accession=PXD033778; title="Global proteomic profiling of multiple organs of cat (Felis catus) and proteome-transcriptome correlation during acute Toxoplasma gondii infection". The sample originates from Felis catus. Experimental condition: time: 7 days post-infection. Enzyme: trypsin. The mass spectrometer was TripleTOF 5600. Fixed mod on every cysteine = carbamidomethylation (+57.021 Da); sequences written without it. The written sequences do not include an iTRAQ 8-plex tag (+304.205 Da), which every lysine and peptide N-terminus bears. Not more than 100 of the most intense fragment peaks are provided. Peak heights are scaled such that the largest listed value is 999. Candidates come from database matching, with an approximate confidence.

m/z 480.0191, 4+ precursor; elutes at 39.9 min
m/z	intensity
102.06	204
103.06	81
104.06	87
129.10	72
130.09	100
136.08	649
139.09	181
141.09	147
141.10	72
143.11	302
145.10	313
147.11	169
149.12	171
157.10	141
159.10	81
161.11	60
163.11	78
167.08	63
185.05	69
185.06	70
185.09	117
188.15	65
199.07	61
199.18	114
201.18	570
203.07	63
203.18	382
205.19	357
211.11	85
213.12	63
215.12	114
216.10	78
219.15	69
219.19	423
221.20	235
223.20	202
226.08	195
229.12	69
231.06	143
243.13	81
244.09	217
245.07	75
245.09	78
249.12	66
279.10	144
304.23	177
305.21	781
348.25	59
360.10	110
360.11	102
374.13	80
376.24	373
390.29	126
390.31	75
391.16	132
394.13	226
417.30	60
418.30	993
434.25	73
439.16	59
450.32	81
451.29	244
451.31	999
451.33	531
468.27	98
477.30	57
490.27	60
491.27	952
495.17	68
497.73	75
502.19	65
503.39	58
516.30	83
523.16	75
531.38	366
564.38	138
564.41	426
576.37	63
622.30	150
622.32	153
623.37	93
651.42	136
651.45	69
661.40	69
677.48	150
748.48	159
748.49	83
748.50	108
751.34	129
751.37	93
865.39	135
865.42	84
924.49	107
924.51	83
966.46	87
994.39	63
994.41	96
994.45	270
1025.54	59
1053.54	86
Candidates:
  ADMENEFVLIK, probability 99%
Modified residues: only the fixed ones
Calculated monoisotopic mass: 1916.0539 Da
Mass error: -3.4 ppm
Cleavages seen: 9 of 10
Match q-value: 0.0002
Ions assigned: 104.06 immonium M, 305.21 whole tag, 348.25 a1, 376.24 b1, 391.16 internal NEF, 451.31 y1, 491.27 b2, 564.41 y2, 622.32 b3, 677.48 y3, 751.37 b4, 865.39 b5, 994.45 b6